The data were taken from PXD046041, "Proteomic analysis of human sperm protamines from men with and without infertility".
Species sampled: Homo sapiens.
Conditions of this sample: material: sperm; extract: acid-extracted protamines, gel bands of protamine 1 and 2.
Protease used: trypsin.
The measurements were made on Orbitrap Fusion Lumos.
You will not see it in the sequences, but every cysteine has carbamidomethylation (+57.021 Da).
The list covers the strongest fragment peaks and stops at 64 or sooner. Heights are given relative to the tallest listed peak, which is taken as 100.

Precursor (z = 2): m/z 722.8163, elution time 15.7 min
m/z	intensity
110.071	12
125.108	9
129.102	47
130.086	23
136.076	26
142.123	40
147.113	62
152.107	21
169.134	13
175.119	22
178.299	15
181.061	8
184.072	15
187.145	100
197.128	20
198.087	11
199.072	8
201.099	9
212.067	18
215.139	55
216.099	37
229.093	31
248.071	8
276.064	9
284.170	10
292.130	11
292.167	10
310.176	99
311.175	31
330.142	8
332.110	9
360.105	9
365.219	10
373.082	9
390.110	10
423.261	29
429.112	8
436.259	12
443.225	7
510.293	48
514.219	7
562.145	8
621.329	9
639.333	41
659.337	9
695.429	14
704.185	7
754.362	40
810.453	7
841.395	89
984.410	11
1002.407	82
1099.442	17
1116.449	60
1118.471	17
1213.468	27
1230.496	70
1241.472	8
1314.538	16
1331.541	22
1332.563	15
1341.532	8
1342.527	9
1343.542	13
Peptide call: LTNN(deam)CSDESLYK
Estimated probability: 60%
Other contenders: something unlisted, probability 40%
Precursor neutral mass: 1443.618 Da
Fragment ions:
- 147.113: y1
- 310.176: y2
- 423.261: y3
- 510.293: y4
- 639.333: y5
- 754.362: y6
- 841.395: y7
- 1116.449: y9
- 1230.496: y10
- 1331.541: y11
- 215.139: b2
- 129.102: y1-H2O
- 130.086: y1-NH3
- 292.167: y2-H2O
- 621.329: y5-H2O
- 1213.468: y10-NH3
- 197.128: b2-H2O
- 311.175: b3-H2O
- 187.145: a2
- 198.087: int(TN-H2O)
- 216.099: int(TN)
- 248.071: int(CS)
- 276.064: int(N(deam)C)
- 332.110: int(SDE)
- 390.110: int(NN(deam)C)
- 136.076: immonium Y